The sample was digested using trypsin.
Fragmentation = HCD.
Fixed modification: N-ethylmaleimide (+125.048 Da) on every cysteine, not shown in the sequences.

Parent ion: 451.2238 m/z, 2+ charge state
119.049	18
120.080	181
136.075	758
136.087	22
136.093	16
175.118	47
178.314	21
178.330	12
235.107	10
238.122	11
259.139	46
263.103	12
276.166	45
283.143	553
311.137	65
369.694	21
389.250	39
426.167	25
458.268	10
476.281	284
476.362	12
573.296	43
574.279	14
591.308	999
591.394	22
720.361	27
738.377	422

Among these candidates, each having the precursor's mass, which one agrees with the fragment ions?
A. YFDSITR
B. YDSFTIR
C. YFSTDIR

Best fit: A
b and y ions matched in the spectrum: 9 for A, 4 for B and 5 for C.

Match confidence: very strong, 99%
Marked peaks: 591.308 y5, 136.075 Y immonium, 283.143 a2, 738.377 y6, 476.281 y4, 120.080 F immonium, 311.137 b2, 175.118 y1, 259.139 y2-NH3, 276.166 y2, 573.296 y5-H2O, 389.250 y3, 720.361 y6-H2O, 426.167 b3, 369.694 y6 2+, 574.279 y5-NH3, 263.103 int. FD, 458.268 y4-H2O, 235.107 int. FD-CO